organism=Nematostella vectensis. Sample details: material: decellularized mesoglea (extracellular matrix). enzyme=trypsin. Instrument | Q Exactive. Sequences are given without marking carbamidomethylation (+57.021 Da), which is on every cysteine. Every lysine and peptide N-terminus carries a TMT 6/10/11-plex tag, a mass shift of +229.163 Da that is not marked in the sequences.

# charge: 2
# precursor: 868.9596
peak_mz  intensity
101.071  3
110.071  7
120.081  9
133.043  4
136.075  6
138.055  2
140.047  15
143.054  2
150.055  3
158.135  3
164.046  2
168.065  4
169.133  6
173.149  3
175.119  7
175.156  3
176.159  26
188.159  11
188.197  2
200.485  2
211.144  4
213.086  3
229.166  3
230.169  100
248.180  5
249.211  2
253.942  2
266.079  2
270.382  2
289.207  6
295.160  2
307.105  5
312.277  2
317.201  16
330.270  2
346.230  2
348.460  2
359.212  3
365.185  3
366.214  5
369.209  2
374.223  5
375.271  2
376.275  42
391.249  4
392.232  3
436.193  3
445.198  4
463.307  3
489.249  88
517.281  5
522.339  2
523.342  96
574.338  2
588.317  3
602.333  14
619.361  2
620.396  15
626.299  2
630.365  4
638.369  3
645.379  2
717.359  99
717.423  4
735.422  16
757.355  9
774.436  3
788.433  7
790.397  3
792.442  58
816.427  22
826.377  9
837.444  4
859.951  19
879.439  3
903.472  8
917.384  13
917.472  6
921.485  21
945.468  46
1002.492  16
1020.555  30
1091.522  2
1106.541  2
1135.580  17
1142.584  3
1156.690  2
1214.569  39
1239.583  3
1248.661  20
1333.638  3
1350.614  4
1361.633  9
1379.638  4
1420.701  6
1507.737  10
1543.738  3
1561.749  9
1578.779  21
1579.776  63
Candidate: SGDIDVEGPDFK
How sure: 0.99
Mods: only the fixed ones
Mass error: +0.7 ppm
Intensity explained: 69%
Source protein: Neuroblast differentiation-associated protein AHNAK-like (NEMVEDRAFT_v1g192832, A7SRT1)
Protein's organism: Nematostella vectensis
Measured neutral mass: 1735.905 Da
Stretches of unproven order: none
Peak annotations:
- immonium F, 120.081
- int. PD, 213.086
- tag ion, 230.169
- a1, 289.207
- b1, 317.201
- a2, 346.230
- b2, 374.223
- y1, 376.275
- b3, 489.249
- y2, 523.342
- a4, 574.338
- b4, 602.333
- y3, 638.369
- b5, 717.359
- y4, 735.422
- y5-H2O, 774.436
- a6, 788.433
- y5, 792.442
- b6, 816.427
- precursor-H2O(2+), 859.951
- y6-H2O, 903.472
- a7, 917.472
- y6, 921.485
- b7, 945.468
- b8, 1002.492
- y7, 1020.555
- y8, 1135.580
- b10, 1214.569
- y9, 1248.661
- a11, 1333.638
- b11, 1361.633
- y11, 1420.701